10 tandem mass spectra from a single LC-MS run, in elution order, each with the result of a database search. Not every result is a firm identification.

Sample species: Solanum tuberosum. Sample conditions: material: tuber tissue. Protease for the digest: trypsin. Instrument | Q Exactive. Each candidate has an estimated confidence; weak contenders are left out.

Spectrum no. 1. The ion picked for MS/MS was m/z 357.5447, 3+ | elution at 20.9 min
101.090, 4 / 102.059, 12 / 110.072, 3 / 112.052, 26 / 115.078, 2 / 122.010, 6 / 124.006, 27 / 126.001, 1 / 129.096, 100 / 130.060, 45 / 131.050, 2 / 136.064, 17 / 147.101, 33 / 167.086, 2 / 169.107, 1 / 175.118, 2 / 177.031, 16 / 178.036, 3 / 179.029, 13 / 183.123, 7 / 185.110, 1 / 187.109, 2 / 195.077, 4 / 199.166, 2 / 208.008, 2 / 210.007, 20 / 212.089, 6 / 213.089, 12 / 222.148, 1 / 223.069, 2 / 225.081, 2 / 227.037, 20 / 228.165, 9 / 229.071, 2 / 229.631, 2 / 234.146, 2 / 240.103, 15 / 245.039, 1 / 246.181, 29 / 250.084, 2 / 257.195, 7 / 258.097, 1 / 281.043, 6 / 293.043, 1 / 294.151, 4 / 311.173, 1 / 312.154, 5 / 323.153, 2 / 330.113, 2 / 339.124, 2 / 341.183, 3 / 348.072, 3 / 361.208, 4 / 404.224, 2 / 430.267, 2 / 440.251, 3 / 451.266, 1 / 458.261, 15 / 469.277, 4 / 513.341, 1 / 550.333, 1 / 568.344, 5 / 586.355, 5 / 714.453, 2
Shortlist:
1) EQVKKPDVK, probability 0.90
Calculated monoisotopic mass: 1069.6132 Da
Order not fixed by the main ion series: E1-V3, V8-K9
Peaks accounted for:
- 246.181: y2+
- 361.208: y3+
- 458.261: y4+
- 229.631: y4++
- 586.355: y5+
- 714.453: y6+
- 440.251: y4-H2O+
- 568.344: y5-H2O+
- 404.224: b7-H2O++

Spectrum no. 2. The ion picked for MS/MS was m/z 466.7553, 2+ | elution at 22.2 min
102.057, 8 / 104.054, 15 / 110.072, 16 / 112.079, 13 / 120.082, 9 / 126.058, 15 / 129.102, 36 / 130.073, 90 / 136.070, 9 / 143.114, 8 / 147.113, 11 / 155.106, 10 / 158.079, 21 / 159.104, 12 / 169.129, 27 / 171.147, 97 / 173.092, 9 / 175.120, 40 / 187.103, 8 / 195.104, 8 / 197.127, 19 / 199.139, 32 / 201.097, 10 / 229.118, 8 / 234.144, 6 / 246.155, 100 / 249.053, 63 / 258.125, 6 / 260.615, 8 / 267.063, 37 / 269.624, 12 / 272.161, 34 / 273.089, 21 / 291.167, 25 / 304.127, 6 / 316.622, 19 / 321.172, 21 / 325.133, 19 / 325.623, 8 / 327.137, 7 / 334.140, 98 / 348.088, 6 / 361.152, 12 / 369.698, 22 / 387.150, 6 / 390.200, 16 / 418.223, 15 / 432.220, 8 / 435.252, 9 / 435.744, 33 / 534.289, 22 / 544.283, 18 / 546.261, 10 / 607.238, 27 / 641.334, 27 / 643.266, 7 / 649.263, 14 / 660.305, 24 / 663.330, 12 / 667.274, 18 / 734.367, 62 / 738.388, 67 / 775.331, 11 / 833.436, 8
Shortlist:
1) VVAEGSVGSK, probability 0.98
Calculated monoisotopic mass: 931.4975 Da
Order not fixed by the main ion series: G5-V7
Peaks accounted for:
- 147.113: y1+
- 234.144: y2+
- 291.167: y3+
- 534.289: y6+
- 663.330: y7+
- 734.367: y8+
- 833.436: y9+
- 129.102: y1-H2O+
- 171.147: a2+

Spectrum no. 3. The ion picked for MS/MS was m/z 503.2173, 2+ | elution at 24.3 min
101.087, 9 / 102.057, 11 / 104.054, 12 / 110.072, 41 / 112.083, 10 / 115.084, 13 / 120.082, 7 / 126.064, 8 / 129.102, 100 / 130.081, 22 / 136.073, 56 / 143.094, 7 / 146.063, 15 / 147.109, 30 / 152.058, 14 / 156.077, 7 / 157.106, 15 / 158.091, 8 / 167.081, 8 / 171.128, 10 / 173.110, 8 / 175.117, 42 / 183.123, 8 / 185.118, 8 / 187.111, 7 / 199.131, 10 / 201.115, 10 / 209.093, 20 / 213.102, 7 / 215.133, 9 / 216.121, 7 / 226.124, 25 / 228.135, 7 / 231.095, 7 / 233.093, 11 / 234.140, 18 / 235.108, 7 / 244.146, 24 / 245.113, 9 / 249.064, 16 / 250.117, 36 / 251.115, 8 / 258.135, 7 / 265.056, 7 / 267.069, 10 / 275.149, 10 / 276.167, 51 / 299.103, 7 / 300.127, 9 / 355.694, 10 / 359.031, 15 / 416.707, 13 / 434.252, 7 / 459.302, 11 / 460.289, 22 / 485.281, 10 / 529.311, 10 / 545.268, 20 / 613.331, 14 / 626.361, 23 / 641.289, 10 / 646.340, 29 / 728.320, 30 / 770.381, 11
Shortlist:
1) NYSSYDTR, probability 0.65
2) another sequence or form, probability 0.35
Peaks accounted for:
- 175.117: y1+
- 276.167: y2+
- 641.289: y5+
- 728.320: y6+
- 158.091: y1-NH3+
- 250.117: a2+
- 136.073: Y immonium

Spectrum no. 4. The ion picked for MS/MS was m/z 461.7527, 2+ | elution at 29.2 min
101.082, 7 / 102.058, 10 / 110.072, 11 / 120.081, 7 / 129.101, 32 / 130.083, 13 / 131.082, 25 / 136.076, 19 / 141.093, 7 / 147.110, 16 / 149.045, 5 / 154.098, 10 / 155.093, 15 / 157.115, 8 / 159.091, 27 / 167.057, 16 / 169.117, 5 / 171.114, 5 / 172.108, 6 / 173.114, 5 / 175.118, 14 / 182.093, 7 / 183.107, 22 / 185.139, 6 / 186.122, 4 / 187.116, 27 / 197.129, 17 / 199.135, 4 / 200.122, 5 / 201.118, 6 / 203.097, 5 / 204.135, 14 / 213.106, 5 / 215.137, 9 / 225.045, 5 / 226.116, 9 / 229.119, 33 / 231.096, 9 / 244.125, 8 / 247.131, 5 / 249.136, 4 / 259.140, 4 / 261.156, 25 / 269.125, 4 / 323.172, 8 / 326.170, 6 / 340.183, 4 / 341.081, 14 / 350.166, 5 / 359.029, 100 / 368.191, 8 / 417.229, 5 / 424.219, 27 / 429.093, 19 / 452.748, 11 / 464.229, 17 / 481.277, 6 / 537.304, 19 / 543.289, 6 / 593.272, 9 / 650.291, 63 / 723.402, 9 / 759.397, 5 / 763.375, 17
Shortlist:
1) QASVIYGGK, probability 0.98
Calculated monoisotopic mass: 921.4920 Da
Order not fixed by the main ion series: Q1-A2, S3-V4
Peaks accounted for:
- 147.110: y1+
- 204.135: y2+
- 261.156: y3+
- 424.219: y4+
- 537.304: y5+
- 723.402: y7+
- 129.101: y1-H2O+
- 244.125: y3-NH3+
- 182.093: b2-H2O+
- 269.125: b3-H2O+
- 368.191: b4-H2O+
- 481.277: b5-H2O+
- 172.108: a2+
- 259.140: a3+
- 452.748: parent-H2O++
- 136.076: Y immonium

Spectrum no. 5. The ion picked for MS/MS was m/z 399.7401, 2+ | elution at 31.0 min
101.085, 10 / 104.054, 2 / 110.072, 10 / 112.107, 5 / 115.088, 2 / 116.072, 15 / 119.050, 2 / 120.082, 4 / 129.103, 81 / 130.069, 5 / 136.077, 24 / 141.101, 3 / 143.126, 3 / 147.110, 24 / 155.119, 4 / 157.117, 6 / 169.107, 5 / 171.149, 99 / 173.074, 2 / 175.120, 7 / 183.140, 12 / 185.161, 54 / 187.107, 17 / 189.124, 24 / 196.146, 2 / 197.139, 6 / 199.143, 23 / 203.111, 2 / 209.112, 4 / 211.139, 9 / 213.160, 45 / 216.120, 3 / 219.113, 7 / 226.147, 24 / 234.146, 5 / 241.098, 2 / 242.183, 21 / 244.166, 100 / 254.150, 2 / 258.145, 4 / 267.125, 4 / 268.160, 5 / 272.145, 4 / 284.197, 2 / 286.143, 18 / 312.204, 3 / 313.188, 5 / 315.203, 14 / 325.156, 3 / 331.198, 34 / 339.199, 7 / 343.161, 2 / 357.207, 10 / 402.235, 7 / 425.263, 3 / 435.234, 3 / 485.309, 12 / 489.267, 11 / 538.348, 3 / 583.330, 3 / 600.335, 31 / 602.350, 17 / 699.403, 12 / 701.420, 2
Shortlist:
1) VVDGLAPK, probability 0.90
Calculated monoisotopic mass: 797.4647 Da
Order not fixed by the main ion series: G4-L5
Peaks accounted for:
- 147.110: y1+
- 244.166: y2+
- 315.203: y3+
- 485.309: y5+
- 600.335: y6+
- 699.403: y7+
- 199.143: b2+
- 129.103: y1-H2O+
- 171.149: a2+

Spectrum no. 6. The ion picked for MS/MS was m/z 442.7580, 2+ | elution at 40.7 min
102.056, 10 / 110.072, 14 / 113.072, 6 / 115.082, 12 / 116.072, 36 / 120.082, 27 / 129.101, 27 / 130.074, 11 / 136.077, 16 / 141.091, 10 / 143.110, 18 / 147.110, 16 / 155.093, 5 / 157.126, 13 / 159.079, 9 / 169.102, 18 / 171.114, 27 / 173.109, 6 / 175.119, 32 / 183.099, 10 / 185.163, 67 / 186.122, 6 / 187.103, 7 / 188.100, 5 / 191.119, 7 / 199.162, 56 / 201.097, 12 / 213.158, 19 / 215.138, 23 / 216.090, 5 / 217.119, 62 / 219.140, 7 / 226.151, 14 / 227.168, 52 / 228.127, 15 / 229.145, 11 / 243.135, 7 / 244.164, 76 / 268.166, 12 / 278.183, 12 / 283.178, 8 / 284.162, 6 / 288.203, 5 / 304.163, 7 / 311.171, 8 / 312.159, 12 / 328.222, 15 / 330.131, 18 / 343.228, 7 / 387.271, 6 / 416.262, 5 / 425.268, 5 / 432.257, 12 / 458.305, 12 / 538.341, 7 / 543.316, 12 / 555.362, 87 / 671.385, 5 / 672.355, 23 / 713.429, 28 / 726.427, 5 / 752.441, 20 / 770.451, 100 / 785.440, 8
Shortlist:
1) VLEAEVPK, probability 0.80
2) another sequence or form, probability 0.20
Peaks accounted for:
- 244.164: y2+
- 343.228: y3+
- 543.316: y5+
- 672.355: y6+
- 785.440: y7+
- 213.158: b2+
- 129.101: y1-H2O+
- 228.127: y4-NH3++
- 185.163: a2+

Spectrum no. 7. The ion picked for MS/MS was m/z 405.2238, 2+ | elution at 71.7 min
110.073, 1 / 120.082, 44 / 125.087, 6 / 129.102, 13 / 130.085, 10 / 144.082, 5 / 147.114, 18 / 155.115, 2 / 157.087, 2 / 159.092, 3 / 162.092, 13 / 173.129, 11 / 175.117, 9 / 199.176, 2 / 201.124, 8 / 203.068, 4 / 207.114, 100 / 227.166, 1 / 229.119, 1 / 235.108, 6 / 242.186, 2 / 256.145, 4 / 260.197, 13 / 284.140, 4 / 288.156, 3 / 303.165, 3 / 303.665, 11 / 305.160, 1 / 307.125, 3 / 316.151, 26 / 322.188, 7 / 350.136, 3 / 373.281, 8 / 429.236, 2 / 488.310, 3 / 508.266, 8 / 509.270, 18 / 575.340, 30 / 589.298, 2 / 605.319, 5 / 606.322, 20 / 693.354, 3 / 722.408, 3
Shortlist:
1) SFSDLLK, probability 0.95
Calculated monoisotopic mass: 808.4331 Da
Order not fixed by the main ion series: none
Peaks accounted for:
- 147.114: y1+
- 260.197: y2+
- 373.281: y3+
- 488.310: y4+
- 575.340: y5+
- 722.408: y6+
- 235.108: b2+
- 129.102: y1-H2O+
- 130.085: y1-NH3+
- 242.186: y2-H2O+
- 207.114: a2+
- 201.124: internal-DL-CO
- 203.068: internal-SD
- 229.119: internal-DL
- 316.151: internal-SDL
- 350.136: internal-FSD
- 429.236: internal-SDLL
- 120.082: F immonium

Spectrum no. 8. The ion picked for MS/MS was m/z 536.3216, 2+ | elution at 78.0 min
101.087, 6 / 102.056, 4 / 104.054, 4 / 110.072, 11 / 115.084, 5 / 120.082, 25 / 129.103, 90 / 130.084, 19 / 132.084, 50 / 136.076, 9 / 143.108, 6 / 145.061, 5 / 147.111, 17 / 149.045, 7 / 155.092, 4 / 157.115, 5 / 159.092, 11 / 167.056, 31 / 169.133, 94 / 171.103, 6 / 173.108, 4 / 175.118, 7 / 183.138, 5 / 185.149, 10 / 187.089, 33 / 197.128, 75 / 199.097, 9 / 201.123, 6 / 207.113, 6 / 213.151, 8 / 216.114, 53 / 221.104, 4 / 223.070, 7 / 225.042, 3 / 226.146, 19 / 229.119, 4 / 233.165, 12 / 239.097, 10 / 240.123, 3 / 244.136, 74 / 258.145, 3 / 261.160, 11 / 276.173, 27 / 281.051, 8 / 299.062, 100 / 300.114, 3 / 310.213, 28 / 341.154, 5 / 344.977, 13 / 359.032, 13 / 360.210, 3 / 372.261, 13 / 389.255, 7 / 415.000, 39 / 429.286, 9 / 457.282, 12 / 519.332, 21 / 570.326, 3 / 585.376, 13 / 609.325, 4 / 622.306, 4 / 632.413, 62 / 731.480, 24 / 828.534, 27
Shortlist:
1) GWPVIFKPK, probability 0.90
Calculated monoisotopic mass: 1070.6277 Da
Order not fixed by the main ion series: G1-W2, K7-P8
Peaks accounted for:
- 147.111: y1+
- 372.261: y3+
- 519.332: y4+
- 632.413: y5+
- 731.480: y6+
- 828.534: y7+
- 129.103: y1-H2O+
- 130.084: y1-NH3+
- 216.114: a2+
- 310.213: internal-PVI
- 389.255: internal-IFK
- 457.282: internal-PVIF
- 585.376: internal-PVIFK
- 120.082: F immonium
- 159.092: W immonium

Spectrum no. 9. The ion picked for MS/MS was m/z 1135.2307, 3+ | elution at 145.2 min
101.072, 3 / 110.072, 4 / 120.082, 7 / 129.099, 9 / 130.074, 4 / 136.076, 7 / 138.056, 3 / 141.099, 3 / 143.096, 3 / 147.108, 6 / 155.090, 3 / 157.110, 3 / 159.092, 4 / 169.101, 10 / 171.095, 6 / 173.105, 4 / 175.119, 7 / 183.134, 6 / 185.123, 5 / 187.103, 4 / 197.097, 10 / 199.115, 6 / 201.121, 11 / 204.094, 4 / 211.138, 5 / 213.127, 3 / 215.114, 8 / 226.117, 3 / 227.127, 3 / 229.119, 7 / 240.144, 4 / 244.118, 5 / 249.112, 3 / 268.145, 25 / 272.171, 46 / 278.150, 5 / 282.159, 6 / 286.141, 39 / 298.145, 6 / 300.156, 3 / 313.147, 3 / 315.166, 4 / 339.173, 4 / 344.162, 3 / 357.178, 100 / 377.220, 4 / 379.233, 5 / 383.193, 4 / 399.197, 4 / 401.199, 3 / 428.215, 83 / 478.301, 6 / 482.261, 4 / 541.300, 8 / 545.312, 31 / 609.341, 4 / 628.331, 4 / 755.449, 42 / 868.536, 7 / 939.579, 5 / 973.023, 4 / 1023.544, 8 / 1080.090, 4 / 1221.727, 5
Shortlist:
1) ATAAAIPTTTVQTFENDM[Oxidation]PTDGGSAAIPLPAVMK, probability 0.60
2) another sequence or form, probability 0.40
Peaks accounted for:
- 278.150: y2+
- 377.220: y3+
- 545.312: y5+
- 755.449: y7+
- 868.536: y8+
- 939.579: y9+
- 315.166: b4+
- 226.117: b3-H2O+
- 101.072: Q immonium
- 120.082: F immonium

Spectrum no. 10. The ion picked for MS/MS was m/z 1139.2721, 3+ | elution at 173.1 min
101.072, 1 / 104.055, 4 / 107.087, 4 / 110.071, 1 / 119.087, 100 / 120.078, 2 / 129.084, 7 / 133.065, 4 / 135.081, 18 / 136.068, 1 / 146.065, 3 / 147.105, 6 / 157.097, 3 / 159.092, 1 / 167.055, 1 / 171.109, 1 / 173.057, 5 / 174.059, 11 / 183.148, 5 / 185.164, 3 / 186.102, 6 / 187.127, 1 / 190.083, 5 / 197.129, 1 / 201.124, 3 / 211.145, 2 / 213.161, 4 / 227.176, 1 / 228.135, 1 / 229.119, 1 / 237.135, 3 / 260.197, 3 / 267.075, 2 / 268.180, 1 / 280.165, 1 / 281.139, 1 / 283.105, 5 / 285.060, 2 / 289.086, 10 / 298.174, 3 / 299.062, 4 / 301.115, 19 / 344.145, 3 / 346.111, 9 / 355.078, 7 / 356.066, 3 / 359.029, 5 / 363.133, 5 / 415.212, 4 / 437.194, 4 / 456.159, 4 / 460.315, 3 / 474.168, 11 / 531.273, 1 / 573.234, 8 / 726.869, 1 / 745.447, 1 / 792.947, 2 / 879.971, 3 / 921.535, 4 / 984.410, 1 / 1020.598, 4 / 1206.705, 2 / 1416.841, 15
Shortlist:
1) [Acetyl]-MDGQVGDGSILVLVEDVMVPISVVYNAISILK, probability 0.90
Calculated monoisotopic mass: 3414.8030 Da
Order not fixed by the main ion series: G6-V19, P20-I21, S22-V23, Y25-I28, S29-I30, L31-K32
Peaks accounted for:
- 260.197: y2+
- 460.315: y4+
- 921.535: y8+
- 1020.598: y9+
- 1206.705: y11+
- 1416.841: y13+
- 174.059: b1+
- 289.086: b2+
- 346.111: b3+
- 474.168: b4+
- 573.234: b5+
- 456.159: b4-H2O+
- 984.410: b10-H2O+
- 146.065: a1+
- 280.165: internal-PIS-H2O
- 298.174: internal-PIS
- 301.115: internal-DGQ
- 344.145: internal-VED
- 101.072: Q immonium
- 104.055: M immonium